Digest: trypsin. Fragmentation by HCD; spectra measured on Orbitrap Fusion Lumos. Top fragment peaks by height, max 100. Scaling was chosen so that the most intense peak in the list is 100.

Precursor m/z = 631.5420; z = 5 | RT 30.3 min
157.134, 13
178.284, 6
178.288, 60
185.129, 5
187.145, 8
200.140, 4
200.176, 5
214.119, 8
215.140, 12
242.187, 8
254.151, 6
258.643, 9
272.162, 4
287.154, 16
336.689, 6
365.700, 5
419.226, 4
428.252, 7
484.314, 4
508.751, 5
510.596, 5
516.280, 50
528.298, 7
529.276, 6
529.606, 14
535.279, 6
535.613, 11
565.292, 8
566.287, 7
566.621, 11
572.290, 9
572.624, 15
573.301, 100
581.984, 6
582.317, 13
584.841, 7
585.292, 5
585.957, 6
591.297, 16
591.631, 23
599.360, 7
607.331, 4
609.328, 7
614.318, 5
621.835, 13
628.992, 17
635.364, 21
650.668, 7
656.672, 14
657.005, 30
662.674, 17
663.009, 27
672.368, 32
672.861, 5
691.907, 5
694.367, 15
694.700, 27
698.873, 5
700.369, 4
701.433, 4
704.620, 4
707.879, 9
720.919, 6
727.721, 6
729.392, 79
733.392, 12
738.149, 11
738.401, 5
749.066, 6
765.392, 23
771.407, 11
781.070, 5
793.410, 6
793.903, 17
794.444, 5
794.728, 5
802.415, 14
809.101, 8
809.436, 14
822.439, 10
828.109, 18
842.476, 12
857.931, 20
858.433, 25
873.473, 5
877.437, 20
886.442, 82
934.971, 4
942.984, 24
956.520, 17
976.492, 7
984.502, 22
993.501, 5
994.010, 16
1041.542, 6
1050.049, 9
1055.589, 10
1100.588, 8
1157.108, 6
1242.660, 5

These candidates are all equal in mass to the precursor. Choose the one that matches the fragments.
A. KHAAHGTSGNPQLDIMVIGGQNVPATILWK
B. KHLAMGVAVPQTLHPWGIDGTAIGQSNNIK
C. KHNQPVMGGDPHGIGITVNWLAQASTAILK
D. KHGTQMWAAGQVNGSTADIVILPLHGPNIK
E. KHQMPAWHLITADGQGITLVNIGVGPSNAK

Option: E; peptide: KHQMPAWHLITADGQGITLVNIGVGPSNAK.

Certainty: high
What each peak is: int IT-CO = 187.15 | y2-H2O = 200.14 | int VN = 214.12 | int IT = 215.14 | int VGP = 254.15 | y5++ = 258.64 | int GIT = 272.16 | y6++ = 287.15 | y7++ = 336.69 | y4 = 419.23 | int TLVN = 428.25 | b8++ = 508.75 | b13+++ = 510.60 | y5 = 516.28 | y11++ = 528.30 | b14+++ = 529.61 | b9++ = 565.29 | b15+++ = 572.29 | b15+++ isotope = 572.62 | y6 = 573.30 | y12++ = 584.84 | b16+++ = 591.30 | b16+++ isotope = 591.63 | b10++ = 621.84 | b17+++ = 628.99 | y13++ = 635.36 | b18+++ = 662.67 | b18+++ isotope = 663.01 | y7 = 672.37 | y14++ = 691.91 | b12-H2O++ = 698.87 | b19+++ = 700.37 | b12++ = 707.88 | y8 = 729.39 | b20+++ = 733.39 | b13++ = 765.39 | b21+++ = 771.41 | b14++ = 793.90 | b22+++ = 809.10 | b22+++ isotope = 809.44 | b23+++ = 828.11 | y9 = 842.48 | b15++ = 857.93 | b15++ isotope = 858.43 | b16-H2O++ = 877.44 | b16++ = 886.44 | b17++ = 942.98 | y10 = 956.52 | b18-H2O++ = 984.50 | b18++ = 993.50 | b19-NH3++ = 1041.54 | b19++ = 1050.05 | y11 = 1055.59 | b10 = 1242.66